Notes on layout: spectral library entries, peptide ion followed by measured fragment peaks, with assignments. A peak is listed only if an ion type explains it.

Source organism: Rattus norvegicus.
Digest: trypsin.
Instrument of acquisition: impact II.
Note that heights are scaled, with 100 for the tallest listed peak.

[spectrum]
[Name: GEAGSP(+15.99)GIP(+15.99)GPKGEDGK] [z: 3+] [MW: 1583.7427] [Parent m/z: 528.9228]
159.077 ... 6% (a2)
204.135 ... 8% (y2)
216.099 ... 7% (internal AGS)
240.096 ... 3% (b3-H2O)
258.109 ... 12% (b3)
297.123 ... 3% (b4-H2O)
315.136 ... 6% (b4)
402.160 ... 2% (b5)
450.729 ... 21% (y9^2)
505.230 ... 12% (y5)
535.774 ... 4% (y11^2)
540.767 ... 2% (b12^2)
635.818 ... 9% (y13^2)
730.386 ... 6% (y7)
769.369 ... 3% (y8-H2O)
787.408 ... 3% (y8)
882.432 ... 9% (y9-H2O)
900.447 ... 100% (y9)
1013.508 ... 6% (y10)
1070.561 ... 4% (y11)
1183.586 ... 78% (y12)
1309.641 ... 9% (y14-H2O)
1327.644 ... 12% (y14)
1398.697 ... 12% (y15)
Reliability: high